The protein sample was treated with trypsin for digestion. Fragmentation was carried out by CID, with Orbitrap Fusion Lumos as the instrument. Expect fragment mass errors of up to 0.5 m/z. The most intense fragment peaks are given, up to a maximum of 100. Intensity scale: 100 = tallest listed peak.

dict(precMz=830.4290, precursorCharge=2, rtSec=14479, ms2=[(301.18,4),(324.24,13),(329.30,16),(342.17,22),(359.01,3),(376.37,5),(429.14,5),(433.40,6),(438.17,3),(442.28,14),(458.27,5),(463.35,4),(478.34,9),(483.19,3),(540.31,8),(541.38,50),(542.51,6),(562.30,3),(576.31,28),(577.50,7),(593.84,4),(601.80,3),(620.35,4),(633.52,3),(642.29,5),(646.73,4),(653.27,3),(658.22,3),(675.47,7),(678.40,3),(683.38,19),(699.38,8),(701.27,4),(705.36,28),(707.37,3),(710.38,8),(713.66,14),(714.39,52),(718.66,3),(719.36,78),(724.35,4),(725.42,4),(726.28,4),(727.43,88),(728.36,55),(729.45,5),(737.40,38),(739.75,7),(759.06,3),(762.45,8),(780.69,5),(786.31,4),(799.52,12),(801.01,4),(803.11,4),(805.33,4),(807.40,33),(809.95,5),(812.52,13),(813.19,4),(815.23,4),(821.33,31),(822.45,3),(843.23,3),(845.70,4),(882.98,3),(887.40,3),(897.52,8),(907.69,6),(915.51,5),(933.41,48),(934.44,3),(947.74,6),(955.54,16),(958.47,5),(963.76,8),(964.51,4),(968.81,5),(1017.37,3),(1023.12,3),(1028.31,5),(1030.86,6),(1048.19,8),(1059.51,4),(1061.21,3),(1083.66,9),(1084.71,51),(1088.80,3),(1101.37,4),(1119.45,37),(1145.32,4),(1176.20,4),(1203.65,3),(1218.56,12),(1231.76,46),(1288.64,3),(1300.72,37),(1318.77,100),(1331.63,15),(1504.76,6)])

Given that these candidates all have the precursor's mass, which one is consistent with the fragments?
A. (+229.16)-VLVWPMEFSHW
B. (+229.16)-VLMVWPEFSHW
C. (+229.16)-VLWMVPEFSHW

A ((+229.16)-VLVWPMEFSHW). b and y ions with a match: 17 for A, 13 for B and 14 for C.

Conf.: 99%
Fragment assignments: 301.18 = a(1), 324.24 = y(2)-H2O, 329.30 = b(1), 342.17 = y(2), 429.14 = y(3), 442.28 = b(2), 541.38 = b(3), 542.51 = b(3)+i, 576.31 = y(4), 577.50 = y(4)+i, 699.38 = a(4), 705.36 = y(5), 727.43 = b(4), 821.33 = precursor-H2O²⁺, 933.41 = y(7), 934.44 = y(7)+i, 955.54 = b(6), 1084.71 = b(7), 1119.45 = y(8), 1203.65 = a(8), 1218.56 = y(9), 1231.76 = b(8), 1300.72 = b(9)-H2O, 1318.77 = b(9), 1331.63 = y(10)